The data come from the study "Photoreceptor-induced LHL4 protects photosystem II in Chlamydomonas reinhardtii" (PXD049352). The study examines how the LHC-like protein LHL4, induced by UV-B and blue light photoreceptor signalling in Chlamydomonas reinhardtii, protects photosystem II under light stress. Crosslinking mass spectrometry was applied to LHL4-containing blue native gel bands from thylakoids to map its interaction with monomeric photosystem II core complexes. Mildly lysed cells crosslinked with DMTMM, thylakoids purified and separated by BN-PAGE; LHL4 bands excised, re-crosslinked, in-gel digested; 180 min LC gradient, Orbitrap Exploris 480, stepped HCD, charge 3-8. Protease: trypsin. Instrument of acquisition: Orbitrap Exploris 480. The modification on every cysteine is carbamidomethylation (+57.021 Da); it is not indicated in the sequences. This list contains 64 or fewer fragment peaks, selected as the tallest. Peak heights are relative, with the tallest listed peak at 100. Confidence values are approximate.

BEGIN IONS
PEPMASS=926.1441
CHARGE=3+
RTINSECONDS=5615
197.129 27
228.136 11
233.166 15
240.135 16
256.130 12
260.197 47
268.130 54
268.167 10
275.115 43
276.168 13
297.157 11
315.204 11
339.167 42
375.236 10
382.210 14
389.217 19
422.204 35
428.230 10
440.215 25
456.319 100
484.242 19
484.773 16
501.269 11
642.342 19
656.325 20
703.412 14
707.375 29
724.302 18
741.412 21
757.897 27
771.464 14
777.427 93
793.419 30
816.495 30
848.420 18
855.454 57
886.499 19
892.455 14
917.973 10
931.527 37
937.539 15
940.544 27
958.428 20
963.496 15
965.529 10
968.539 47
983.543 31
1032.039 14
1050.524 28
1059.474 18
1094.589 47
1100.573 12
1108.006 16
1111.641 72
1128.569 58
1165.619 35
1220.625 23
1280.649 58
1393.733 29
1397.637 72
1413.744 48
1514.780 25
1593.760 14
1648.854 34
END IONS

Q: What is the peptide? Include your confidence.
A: RPVMSAVNICPSALDAYDLNTLVTR
Match confidence: 99%

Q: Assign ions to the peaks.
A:
ion	m/z
int PSA	256.13
y2	276.17
y3	375.24
b8²⁺	428.23
int PSALD	484.24
b9²⁺	484.77
b6	642.34
y6	703.41
b7	741.41
y7	816.50
b8	855.45
y8	931.53
a9	940.54
b9	968.54
y9	1094.59
a10	1100.57
b10	1128.57
y10	1165.62
y11	1280.65
y12	1393.73
y15	1648.85